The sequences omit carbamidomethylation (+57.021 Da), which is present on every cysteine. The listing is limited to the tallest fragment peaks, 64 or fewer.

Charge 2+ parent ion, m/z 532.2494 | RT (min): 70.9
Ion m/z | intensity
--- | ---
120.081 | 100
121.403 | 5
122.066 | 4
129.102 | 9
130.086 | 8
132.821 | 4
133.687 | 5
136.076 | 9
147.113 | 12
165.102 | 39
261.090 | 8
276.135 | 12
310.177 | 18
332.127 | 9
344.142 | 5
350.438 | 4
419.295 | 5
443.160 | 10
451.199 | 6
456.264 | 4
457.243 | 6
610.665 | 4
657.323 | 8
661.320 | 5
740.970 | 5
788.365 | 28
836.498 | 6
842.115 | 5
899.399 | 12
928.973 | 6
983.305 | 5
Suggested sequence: FQMEAFYK, firm, 99%
Mods: none
Elemental formula: C51H70N10O13S
Precursor error: -0.2 ppm
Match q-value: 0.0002
Protein match: Golgi-specific brefeldin A-resistance guanine nucleotide exchange factor 1 (LOC113503891, A0A7E5WNB1)
Residues: 494-501
Neutral mass: 1062.484 Da
Order taken from the database: F1-Q2, E4-A5
Marked peaks:
120.081 → Imm-F
129.102 → y1-H2O
130.086 → y1-NH3
136.076 → Imm-Y
147.113 → y1
261.090 → int. ME
276.135 → b2
310.177 → y2
332.127 → int. MEA
457.243 → y3
657.323 → y5
788.365 → y6
899.399 → y7-NH3

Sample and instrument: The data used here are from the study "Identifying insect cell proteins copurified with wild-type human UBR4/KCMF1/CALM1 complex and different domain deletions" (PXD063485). The sample material stems from Trichoplusia ni. Conditions of this sample: strain: High Five cells; material: purified recombinant human UBR4/KCMF1/CALM1 complex with copurified insect proteins; extract: HisTrap affinity and size-exclusion purification. Proteins were digested with trypsin. Which instrument and fragmentation? Orbitrap Exploris 480 and HCD.